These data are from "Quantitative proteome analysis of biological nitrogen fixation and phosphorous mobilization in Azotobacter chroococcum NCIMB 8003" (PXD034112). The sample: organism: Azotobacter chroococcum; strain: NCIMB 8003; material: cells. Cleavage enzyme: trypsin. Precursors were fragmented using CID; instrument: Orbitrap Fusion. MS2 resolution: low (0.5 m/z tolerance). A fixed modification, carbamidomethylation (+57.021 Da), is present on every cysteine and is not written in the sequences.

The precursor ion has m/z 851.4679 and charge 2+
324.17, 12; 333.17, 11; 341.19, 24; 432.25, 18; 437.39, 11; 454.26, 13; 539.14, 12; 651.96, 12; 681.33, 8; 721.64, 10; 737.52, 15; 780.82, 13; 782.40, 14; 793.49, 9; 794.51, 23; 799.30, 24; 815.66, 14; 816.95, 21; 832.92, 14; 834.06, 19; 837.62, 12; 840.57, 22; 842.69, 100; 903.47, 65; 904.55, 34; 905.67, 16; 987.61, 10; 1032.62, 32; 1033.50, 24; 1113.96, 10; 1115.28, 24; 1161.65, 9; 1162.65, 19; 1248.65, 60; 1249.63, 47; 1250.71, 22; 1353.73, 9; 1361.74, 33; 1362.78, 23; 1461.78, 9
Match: QLVISEEPFQVVDAK
P(correct): 99%
Chemical formula: C77H124N18O25 | Theoretical neutral mass: 1700.8985 Da | Mass error: +13.4 ppm | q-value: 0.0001 | Order not shown by the fragments: Q1-V3, P8-V11, D13-K15
Annotated peaks:
ion	m/z
b3-17	324.17
y3	333.17
b3	341.19
y4	432.25
b4-17	437.39
b4	454.26
y12^2+	681.33
b7-17	782.40
b7	799.30
p-18^2+	842.69
y8	903.47
y8 M+1	904.55
y9	1032.62
y9 M+1	1033.50
y10	1161.65
y11	1248.65
y11 M+1	1249.63
y12	1361.74
y12 M+1	1362.78